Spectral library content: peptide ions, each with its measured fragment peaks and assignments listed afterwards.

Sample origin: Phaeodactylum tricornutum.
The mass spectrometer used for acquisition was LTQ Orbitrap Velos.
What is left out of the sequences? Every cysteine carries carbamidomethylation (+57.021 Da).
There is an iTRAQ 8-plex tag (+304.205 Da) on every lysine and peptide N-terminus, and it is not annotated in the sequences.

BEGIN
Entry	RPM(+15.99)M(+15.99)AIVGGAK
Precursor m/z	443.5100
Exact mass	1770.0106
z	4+
[141.093, 6],
[141.102, 5],
[145.101, 6],
[153.106, 17],
[153.111, 15],
[157.097, 29] <internal VG>,
[158.081, 29],
[159.104, 21],
[160.088, 12],
[161.111, 38],
[162.095, 17],
[163.098, 31],
[163.111, 9],
[175.120, 5],
[201.183, 17],
[203.184, 9],
[219.194, 19],
[221.195, 9],
[226.163, 6] <y(1)^2>,
[261.681, 12] <y(2)^2>,
[284.817, 24],
[305.205, 10],
[305.215, 6] <intact tag>,
[336.859, 24],
[343.209, 9],
[353.202, 8] <b(3)^2>,
[369.259, 5],
[404.278, 7],
[411.510, 8],
[411.760, 6],
[414.246, 8],
[416.243, 6],
[423.776, 7],
[426.721, 20] <b(4)^2>,
[427.510, 7] <precursor-CH4SO^4>,
[427.760, 5] <precursor-CH4SO^4 13C>,
[429.665, 6],
[430.241, 14],
[448.242, 17],
[451.315, 77] <y(1)>,
[461.299, 34],
[462.240, 94] <b(5)^2>,
[472.785, 15],
[486.782, 25],
[493.806, 16],
[504.784, 37],
[518.782, 100] <b(6)^2>,
[522.352, 11] <y(2)>,
[525.804, 27],
[535.325, 10],
[536.316, 9],
[554.319, 6],
[564.828, 9],
[567.322, 21],
[568.315, 20] <b(7)^2>,
[574.383, 13],
[579.377, 11] <y(3)>,
[593.339, 19],
[596.827, 25] <b(8)^2>,
[599.322, 14],
[625.338, 40] <b(9)^2>,
[636.395, 37] <y(4)>,
[735.466, 8] <y(5)>,
[1036.554, 5] <b(6)>
END
Certainty: fairly confident
Lower-ranked matches: RP(+15.99)MM(+15.99)AIVGGAK (doubtful)

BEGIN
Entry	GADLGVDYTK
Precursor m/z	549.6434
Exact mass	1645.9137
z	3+
[127.086, 7],
[129.102, 12],
[136.075, 72] <immonium Y>,
[141.096, 8],
[143.100, 7],
[143.109, 6],
[145.102, 9],
[157.097, 12],
[175.118, 17],
[183.113, 11],
[201.121, 6],
[201.183, 12],
[203.183, 9],
[219.193, 19],
[221.194, 10],
[226.153, 6],
[251.102, 18],
[283.169, 12],
[305.210, 10] <intact tag>,
[316.205, 49],
[326.133, 7],
[339.130, 8],
[347.201, 8],
[356.158, 7],
[362.228, 13] <b(1)>,
[388.244, 8],
[406.256, 7],
[418.239, 26],
[440.738, 12],
[451.314, 58] <y(1)>,
[452.213, 7],
[469.240, 7],
[500.275, 11],
[516.962, 19],
[531.324, 28],
[541.300, 6],
[541.767, 9],
[542.270, 14],
[546.311, 12],
[547.340, 17],
[552.361, 58] <y(2)>,
[591.300, 19],
[622.827, 6],
[631.396, 6],
[632.822, 7],
[641.826, 25],
[644.395, 8],
[646.818, 7],
[661.375, 21] <b(4)>,
[690.349, 15],
[697.413, 6] <y(3)-H2O>,
[709.850, 8],
[710.365, 6],
[715.420, 12] <y(3)>,
[716.423, 16],
[717.411, 6],
[718.396, 100] <b(5)>,
[718.862, 23],
[719.390, 15] <b(5) 13C>,
[758.443, 7],
[789.461, 9] <a(6)>,
[817.464, 10] <b(6)>,
[830.451, 15] <y(4)>,
[932.490, 39] <b(7)>
END
Certainty: confident

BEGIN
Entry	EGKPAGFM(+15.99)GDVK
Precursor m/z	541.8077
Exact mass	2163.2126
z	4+
[141.093, 5],
[141.102, 8] <internal PA-CO>,
[145.100, 5],
[147.105, 4],
[147.111, 5],
[157.098, 5],
[158.080, 5],
[159.104, 9],
[161.111, 5],
[162.114, 8],
[163.098, 4],
[165.118, 4],
[169.097, 6] <internal PA>,
[187.108, 5],
[201.183, 25],
[203.183, 13],
[205.064, 8] <internal M(+15.99)G>,
[215.121, 4],
[219.194, 31],
[221.194, 17],
[223.200, 4],
[226.118, 6] <internal PAG>,
[305.213, 7] <intact tag>,
[320.091, 8] <internal M(+15.99)GD>,
[345.194, 6],
[352.134, 5] <internal GFM(+15.99)>,
[434.254, 7] <b(1)>,
[448.291, 8],
[451.314, 88] <y(1)>,
[453.285, 6] <b(3)-H2O^2>,
[461.298, 4],
[461.789, 9],
[462.289, 100] <b(3)^2>,
[510.815, 5] <b(4)^2>,
[516.541, 15],
[516.791, 14],
[517.619, 7],
[521.305, 4],
[522.350, 7],
[524.178, 4],
[525.809, 20] <precursor-CH4SO^4>,
[526.060, 13] <precursor-CH4SO^4 13C>,
[532.336, 7],
[546.333, 26] <b(5)^2>,
[550.383, 36] <y(2)>,
[574.342, 9],
[574.845, 75] <b(6)^2>,
[619.370, 6],
[628.274, 5],
[633.882, 4],
[634.381, 30],
[647.883, 7],
[648.380, 53] <b(7)^2>,
[665.410, 9] <y(3)>,
[692.271, 11],
[705.384, 4],
[721.894, 7] <b(8)^2>,
[722.432, 34] <y(4)>,
[728.898, 6],
[775.921, 19],
[807.921, 30] <b(10)^2>,
[869.465, 5] <y(5)>,
[1817.571, 7],
[1859.958, 5]
END
Certainty: confident